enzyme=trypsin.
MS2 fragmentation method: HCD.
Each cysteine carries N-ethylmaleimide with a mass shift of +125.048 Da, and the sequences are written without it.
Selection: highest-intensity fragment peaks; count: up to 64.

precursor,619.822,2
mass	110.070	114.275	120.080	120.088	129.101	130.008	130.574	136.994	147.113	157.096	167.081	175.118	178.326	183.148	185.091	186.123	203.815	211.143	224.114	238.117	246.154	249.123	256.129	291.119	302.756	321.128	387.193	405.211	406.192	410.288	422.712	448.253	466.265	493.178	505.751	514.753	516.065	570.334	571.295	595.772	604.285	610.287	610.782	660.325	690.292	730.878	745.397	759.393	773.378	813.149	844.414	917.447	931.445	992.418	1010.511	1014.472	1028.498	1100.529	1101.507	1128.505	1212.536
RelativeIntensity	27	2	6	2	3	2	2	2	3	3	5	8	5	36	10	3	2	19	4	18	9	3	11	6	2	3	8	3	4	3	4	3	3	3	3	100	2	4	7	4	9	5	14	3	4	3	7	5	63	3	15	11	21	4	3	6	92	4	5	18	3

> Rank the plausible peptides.
PLPSAPAAETER
Conf.: 99%
Competing matches: none

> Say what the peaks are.
y(10)^2: 514.753
y(10): 1028.498
y(7): 773.378
a(2): 183.148
y(9): 931.445
b(2): 211.143
internal-PSA-18: 238.117
y(8): 844.414
internal-PSA: 256.129
internal-PS: 185.091
y(7)^2: 387.193
y(1): 175.118
y(11)^2: 571.295
internal-PS-18: 167.081
y(8)^2: 422.712
internal-PS-28: 157.096
y(10)-18^2: 505.751
y(3): 405.211
b(5)-18: 448.253
b(5): 466.265

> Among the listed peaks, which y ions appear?
y1, y3, y7, y8, y9, y10 and y11.

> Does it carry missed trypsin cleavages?
No missed cleavages.

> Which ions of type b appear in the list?
b2 and b5.

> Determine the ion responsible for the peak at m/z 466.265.
mz=466.265; ion=b(5); description=the first 5 residues (PLPSA), charge 1+